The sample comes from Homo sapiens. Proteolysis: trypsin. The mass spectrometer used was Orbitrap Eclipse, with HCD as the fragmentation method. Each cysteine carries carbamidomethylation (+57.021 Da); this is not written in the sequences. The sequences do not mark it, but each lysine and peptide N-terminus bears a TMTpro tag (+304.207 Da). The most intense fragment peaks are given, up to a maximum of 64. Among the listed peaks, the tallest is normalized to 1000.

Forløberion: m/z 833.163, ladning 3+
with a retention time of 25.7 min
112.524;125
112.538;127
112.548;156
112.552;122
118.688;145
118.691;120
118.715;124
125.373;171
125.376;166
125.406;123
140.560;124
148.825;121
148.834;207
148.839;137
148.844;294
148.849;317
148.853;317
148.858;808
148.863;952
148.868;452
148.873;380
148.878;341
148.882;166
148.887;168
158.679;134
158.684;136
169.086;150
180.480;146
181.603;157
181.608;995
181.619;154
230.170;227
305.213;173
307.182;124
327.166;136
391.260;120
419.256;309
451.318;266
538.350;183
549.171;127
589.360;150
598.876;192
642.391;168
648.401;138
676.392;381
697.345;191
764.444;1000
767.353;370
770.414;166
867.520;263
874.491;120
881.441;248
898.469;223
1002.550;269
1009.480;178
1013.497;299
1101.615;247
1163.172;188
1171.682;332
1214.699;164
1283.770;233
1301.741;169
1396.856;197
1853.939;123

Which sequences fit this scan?
NLGSPTQVISKPESK
How sure: 99%

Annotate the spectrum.
764.444 -> y4; 676.392 -> b4; 419.256 -> b1; 1002.550 -> b7; 451.318 -> y1; 867.520 -> b11(2+); 1101.615 -> b8; 1283.770 -> y6; 1396.856 -> y7; 598.876 -> y5(2+); 538.350 -> y2; 305.213 -> cleaved tag; 1301.741 -> b10; 642.391 -> y6(2+); 1214.699 -> b9; 589.360 -> b3; 648.401 -> a4; 327.166 -> PTQ internal; 391.260 -> a1; 874.491 -> b6